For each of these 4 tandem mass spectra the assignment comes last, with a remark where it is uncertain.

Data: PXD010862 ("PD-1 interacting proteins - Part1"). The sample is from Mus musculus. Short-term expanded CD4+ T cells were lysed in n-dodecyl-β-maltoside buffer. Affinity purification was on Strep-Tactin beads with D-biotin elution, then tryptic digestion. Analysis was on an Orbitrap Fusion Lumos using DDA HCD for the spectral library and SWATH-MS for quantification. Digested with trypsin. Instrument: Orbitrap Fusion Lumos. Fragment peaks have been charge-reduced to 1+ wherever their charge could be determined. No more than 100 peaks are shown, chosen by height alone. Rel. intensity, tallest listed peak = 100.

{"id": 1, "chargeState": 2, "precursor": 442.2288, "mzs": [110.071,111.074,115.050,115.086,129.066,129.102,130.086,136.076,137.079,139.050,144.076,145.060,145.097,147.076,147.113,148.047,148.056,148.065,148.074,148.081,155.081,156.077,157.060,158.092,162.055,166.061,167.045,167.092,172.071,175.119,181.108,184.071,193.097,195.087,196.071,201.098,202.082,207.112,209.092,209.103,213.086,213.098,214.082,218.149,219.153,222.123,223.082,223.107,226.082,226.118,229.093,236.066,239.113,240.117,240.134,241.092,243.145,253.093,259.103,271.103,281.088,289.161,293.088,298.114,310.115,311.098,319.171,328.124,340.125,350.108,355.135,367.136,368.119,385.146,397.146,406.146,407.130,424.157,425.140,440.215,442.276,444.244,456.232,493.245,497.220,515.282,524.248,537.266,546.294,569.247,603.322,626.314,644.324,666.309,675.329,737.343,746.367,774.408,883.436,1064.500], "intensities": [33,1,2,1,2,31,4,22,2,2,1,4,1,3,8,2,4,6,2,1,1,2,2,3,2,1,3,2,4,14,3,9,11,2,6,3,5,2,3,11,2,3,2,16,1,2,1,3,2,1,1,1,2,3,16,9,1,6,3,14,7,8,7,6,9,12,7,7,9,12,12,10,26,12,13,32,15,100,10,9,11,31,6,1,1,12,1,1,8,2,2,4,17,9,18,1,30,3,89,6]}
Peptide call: Q(-17.03)KEAPEAK (0.70) or another sequence or form (0.30)
Interpreted peaks:
129.10 → y1-H2O+
130.09 → y1-NH3+
147.11 → y1+
218.15 → y2+
219.15 → y2+ 13C
222.12 → b2-H2O+
223.11 → b2-NH3+
240.13 → b2+
440.22 → b4+
444.24 → y4+
515.28 → y5+
537.27 → b5+
626.31 → y6-H2O+
644.32 → y6+
666.31 → b6+
737.34 → b7+

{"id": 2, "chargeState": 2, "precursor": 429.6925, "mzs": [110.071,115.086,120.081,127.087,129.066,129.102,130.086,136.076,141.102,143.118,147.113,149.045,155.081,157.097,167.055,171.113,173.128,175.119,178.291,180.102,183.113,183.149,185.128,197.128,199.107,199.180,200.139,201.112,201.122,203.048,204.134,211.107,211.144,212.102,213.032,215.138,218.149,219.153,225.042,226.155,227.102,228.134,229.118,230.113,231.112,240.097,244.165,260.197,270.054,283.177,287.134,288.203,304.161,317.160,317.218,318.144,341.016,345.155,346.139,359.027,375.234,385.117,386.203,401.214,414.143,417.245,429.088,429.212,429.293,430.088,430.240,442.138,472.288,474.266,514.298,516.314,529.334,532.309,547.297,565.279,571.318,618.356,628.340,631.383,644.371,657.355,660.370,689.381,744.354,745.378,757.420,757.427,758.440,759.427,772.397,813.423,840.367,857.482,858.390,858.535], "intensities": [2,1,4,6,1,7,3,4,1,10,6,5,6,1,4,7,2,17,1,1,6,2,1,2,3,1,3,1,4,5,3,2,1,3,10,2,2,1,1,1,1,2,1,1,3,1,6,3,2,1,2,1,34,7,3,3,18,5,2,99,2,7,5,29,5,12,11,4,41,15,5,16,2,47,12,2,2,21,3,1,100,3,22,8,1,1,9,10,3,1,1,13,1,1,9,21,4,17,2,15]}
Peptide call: C(+39.99)SGPGLER (0.75) or another sequence or form (0.25)
Interpreted peaks:
175.12 → y1+
203.05 → a2+
212.10 → int(GPG)
213.03 → b2-H2O+
270.05 → b3-H2O+
287.13 → y2-NH3+
304.16 → y2+
385.12 → b4+
414.14 → a5+
417.25 → y3+
442.14 → b5+
474.27 → y4+
571.32 → y5+
628.34 → y6+

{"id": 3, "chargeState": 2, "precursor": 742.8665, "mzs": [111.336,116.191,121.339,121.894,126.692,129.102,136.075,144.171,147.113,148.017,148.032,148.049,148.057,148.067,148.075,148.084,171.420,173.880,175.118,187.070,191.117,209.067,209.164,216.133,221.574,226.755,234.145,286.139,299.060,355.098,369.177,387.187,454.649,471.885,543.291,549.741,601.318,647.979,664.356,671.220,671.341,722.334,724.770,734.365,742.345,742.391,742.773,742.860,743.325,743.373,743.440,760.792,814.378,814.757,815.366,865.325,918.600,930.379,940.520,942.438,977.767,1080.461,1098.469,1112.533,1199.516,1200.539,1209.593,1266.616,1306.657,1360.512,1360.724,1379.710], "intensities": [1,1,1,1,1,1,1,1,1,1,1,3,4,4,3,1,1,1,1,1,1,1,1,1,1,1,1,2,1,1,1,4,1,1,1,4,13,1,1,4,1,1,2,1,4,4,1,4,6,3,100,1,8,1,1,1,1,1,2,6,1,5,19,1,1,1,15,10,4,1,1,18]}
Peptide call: AFGPGLQGGNAGS(+27.99)PAR (0.35) or another sequence or form (0.65)
Interpreted peaks:
175.12 → y1+
191.12 → a2+
543.29 → b6+
742.86 → precursor++
814.38 → y9+
942.44 → y10+
1112.53 → y12+
1209.59 → y13+
1266.62 → y14+

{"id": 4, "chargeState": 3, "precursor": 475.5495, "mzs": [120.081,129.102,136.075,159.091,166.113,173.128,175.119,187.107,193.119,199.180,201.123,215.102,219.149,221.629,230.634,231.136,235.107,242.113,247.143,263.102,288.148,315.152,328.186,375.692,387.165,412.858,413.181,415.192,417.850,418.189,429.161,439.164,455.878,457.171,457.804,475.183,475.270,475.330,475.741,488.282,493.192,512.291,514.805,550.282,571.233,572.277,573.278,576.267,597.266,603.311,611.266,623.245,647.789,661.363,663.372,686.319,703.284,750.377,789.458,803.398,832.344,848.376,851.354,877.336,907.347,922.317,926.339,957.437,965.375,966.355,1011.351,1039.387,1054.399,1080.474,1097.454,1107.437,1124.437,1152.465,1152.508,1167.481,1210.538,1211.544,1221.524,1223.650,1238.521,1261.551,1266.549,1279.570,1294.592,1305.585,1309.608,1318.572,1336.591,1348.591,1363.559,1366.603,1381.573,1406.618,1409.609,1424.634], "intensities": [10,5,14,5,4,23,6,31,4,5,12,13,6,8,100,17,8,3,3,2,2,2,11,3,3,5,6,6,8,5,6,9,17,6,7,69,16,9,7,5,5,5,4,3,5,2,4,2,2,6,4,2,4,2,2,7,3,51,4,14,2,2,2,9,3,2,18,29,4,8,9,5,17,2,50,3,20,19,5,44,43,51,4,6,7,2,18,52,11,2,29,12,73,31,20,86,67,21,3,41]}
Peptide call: DVLLQVEDERR and an iron(III) ion in place of three protons (+52.911 Da), position not fixed by the fragments (0.90)
Protein match: Myosin-9 (Myh9, Q8VDD5)
Interpreted peaks:
166.11 → y2++
175.12 → y1+
187.11 → a2+
215.10 → b2+
221.63 → y3-H2O++
230.63 → y3++
231.14 → y3++ 13C
288.15 → y4++
328.19 → b3+
832.34 → b7-H2O+
965.38 → b8+
966.36 → y7-H2O+
1097.45 → y8+
1210.54 → y9+
1211.54 → y9+ 13C
1309.61 → y10+
1424.63 → precursor+